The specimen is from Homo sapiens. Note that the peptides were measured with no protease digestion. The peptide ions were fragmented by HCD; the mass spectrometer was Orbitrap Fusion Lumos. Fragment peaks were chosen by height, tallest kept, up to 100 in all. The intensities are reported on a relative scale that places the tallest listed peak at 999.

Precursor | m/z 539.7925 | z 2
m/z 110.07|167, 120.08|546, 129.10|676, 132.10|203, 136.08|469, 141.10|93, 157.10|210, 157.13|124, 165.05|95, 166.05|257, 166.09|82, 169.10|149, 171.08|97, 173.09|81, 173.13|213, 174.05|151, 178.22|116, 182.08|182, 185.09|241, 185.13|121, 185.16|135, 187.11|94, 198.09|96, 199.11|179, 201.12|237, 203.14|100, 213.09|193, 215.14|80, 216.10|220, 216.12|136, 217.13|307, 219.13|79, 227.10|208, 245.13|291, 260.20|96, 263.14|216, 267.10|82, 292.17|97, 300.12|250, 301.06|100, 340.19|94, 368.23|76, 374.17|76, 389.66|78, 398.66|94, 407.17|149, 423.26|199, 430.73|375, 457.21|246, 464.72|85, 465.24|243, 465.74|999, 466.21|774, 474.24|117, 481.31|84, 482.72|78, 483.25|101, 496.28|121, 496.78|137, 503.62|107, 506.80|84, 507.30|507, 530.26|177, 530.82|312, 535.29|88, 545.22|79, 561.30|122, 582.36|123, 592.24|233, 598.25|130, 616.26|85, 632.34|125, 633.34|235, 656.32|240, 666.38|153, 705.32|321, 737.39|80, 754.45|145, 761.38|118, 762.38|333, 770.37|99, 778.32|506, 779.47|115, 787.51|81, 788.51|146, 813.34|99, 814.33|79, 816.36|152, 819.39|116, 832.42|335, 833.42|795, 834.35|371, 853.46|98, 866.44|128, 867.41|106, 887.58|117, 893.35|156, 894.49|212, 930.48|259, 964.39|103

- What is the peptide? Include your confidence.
  SPDIKDYKL (near certain)

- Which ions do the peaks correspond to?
  y1 = 132.10, Y immonium = 136.08, a2 = 157.10, b2 = 185.09, y2 = 260.20, b3 = 300.12, y3 = 423.26, b8-H2O^2+ = 465.24, b8^2+ = 474.24, y8^2+ = 496.28, y8^2+ iso1 = 496.78, internal KDYK = 535.29, b6 = 656.32, y5 = 666.38, y6 = 779.47, b7 = 819.39, y7 = 894.49
Probably mixed in: FPAEAGRDTL/2 at m/z 538.77, with b2 = 245.13, y5 = 561.30, y6 = 632.34, y7 = 761.38, y8 = 832.42